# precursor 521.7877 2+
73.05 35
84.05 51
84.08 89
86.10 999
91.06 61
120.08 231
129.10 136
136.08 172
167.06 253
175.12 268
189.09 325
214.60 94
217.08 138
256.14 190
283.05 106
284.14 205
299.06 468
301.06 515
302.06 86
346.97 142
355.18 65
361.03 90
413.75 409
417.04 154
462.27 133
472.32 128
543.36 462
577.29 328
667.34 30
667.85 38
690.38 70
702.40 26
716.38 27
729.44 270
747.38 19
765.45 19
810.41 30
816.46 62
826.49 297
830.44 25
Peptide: SEPWAALLR, confident
Mods: none | Molecular formula: C48H75N13O13 | Theoretical neutral mass: 1041.5607 Da | Matched intensity: 53% | Backbone bonds with an ion: 5 of 8 | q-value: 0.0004 | Neutral mass: 1041.561 Da
Identified fragments: 175.12 = y1, 472.32 = y4, 543.36 = y5, 729.44 = y6, 826.49 = y7, 413.75 = y7++, 217.08 = b2, 189.09 = a2, 256.14 = int. PW-CO, 284.14 = int. PW, 355.18 = int. PWA, 84.05 = immonium E-H2O, 86.10 = immonium L/I

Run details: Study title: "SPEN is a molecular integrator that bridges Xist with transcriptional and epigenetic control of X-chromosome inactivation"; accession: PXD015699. Organism: Mus musculus. Sample conditions: material: nuclear extract; extract: GFP-trap immunoprecipitate. Digestion enzyme: trypsin. Precursors were fragmented using HCD; instrument: Q Exactive HF-X.